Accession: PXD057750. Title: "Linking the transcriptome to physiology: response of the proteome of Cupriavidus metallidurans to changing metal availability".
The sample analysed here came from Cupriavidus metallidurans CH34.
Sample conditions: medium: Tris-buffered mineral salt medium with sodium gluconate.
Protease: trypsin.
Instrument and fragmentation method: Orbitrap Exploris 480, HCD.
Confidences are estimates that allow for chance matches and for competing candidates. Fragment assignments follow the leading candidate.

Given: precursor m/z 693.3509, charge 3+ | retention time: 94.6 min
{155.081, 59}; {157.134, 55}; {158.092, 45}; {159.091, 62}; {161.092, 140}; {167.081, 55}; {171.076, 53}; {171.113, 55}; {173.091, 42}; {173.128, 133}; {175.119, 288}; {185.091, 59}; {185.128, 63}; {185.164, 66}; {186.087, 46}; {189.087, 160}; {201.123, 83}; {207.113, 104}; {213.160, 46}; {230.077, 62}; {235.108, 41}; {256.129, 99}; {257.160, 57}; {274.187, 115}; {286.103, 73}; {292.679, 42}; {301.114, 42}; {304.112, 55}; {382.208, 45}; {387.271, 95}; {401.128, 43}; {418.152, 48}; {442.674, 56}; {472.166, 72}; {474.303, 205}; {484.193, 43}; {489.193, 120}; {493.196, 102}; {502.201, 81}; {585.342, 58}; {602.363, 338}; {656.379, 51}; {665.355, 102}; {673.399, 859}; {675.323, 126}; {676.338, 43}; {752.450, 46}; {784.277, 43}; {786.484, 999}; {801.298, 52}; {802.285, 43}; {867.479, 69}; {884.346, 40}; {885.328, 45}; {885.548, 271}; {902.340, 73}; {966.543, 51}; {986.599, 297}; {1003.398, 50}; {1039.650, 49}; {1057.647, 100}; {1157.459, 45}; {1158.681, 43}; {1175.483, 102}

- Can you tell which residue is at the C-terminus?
  It is arginine (R).

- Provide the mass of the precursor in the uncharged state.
  Using (m/z − 1.00728) × 3, the mass is 2077.031 Da.

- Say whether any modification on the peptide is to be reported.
  The answer is no.

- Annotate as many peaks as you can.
  175.119 (y1), 274.187 (y2), 387.271 (y3), 474.303 (y4), 602.363 (y5), 673.399 (y6), 786.484 (y7), 885.548 (y8), 986.599 (y9), 1158.681 (y11), 189.087 (b2), 304.112 (b3), 418.152 (b4), 489.193 (b5), 158.092 (y1-NH3), 257.160 (y2-NH3), 292.679 (y5-H2O++), 171.076 (b2-H2O), 286.103 (b3-H2O), 401.128 (b4-NH3), 472.166 (b5-NH3), 801.298 (b9-H2O), 802.285 (b9-NH3), 902.340 (b10-H2O), 1003.398 (b11-H2O), 1175.483 (b13-H2O), 161.092 (a2), 155.081 (internal TA-H2O), 157.134 (internal LA-CO), 173.091 (internal TA), 173.128 (internal TV-CO), 185.128 (internal LA), 185.164 (internal VL-CO), 186.087 (internal NA), 201.123 (internal TV), 213.160 (internal VL), 230.077 (internal DN), 301.114 (internal DNA)

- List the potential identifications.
  TSDNAGDGTTTATVLAQSIVR (99%)